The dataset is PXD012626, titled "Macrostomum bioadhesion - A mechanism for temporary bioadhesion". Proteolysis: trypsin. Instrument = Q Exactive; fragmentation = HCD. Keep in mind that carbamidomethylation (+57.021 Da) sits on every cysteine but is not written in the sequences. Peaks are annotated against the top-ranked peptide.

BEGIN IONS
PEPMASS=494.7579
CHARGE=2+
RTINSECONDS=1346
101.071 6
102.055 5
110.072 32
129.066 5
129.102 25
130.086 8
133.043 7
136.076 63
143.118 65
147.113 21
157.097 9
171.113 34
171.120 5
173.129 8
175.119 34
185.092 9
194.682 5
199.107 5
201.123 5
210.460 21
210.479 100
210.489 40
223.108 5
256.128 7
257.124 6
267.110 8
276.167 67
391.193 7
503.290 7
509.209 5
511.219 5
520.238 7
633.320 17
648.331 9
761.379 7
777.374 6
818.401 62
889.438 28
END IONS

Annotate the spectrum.
y1+ = 175.119; y2+ = 276.167; y3+ = 391.193; y4+ = 520.238; y5+ = 633.320; y7+ = 761.379; y8+ = 818.401; y9+ = 889.438; b2+ = 171.113; a2+ = 143.118; int. AG-CO = 101.071; int. AG = 129.066; int. AGGA = 257.124; imm. E = 102.055

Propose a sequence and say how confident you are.
#1 VAGGALEDTR - secure, 99%

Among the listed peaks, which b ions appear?
b2.